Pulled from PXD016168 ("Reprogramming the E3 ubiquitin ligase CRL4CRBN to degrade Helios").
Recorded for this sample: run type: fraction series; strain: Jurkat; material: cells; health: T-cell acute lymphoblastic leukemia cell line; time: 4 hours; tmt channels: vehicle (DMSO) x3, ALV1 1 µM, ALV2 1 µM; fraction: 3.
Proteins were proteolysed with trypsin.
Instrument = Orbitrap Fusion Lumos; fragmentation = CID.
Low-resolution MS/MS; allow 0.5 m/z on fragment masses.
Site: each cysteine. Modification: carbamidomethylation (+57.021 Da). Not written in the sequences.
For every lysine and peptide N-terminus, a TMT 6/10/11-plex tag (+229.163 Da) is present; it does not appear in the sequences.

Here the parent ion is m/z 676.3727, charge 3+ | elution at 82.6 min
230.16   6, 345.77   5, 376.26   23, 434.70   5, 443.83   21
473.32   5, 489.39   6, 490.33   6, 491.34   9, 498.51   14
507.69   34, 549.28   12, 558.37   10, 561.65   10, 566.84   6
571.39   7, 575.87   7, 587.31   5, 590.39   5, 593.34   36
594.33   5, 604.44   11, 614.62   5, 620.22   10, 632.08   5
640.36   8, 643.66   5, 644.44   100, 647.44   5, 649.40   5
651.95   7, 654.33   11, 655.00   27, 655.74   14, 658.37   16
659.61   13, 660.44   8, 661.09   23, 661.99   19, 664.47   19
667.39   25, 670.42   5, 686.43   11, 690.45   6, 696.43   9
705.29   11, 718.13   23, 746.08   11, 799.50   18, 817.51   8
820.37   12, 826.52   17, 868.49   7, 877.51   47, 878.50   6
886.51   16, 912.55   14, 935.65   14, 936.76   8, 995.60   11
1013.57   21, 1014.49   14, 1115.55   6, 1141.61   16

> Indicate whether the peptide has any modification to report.
Yes, the peptide is modified: formylation on S11.

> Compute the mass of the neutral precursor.
The value is 2026.096 Da, the product of (m/z − 1.00728) and 3.

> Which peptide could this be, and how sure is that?
  EEVVLLTHGDS[Formyl]VDK [high, 90%]

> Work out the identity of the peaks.
y1 376.26, y2 491.34, y3 590.39, y4 705.29, y5 820.37, y6 877.51, y8 1115.55, y8^2 558.37, b3 587.31, b4 686.43, b5 799.50, b6 912.55, b7 1013.57, b8^2 575.87, b9^2 604.44, b13^2 826.52, y2-H2O 473.32, y8-H2O^2 549.28, b7-H2O 995.60, b8-H2O^2 566.84, b13-H2O^2 817.51, a4 658.37, y7^2 or b7^2 507.69, prec-H2O^3 670.42, y6 iso1 878.50

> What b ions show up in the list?
b3, b4, b5, b6, b7, b8, b9 and b13.

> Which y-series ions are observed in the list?
y1, y2, y3, y4, y5, y6 and y8.